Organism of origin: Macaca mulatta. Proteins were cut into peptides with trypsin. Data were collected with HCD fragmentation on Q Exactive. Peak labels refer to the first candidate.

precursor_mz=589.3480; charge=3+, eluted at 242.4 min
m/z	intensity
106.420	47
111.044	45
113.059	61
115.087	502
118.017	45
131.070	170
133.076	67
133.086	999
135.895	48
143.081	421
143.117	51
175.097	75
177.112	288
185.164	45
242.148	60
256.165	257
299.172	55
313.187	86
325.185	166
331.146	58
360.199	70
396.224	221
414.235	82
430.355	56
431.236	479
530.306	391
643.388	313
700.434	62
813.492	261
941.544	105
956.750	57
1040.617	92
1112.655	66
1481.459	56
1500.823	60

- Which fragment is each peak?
  115.087: a1
431.236: y4
143.081: b1
530.306: y5
643.388: y6
813.492: y8
256.165: b2
396.224: b4-18
325.185: b3-18
941.544: y9
1040.617: y10
313.187: internal-ALQ
414.235: b4
360.199: y3
242.148: internal-LQ
299.172: internal-QAV

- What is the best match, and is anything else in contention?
  (+43.01)-VLSALQAVQGLLVAQGR [0.90]

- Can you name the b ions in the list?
  b1, b2 and b4.

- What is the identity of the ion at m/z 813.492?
  m/z 813.492 corresponds to y8, i.e. the last 8 residues (GLLVAQGR), charge 1+.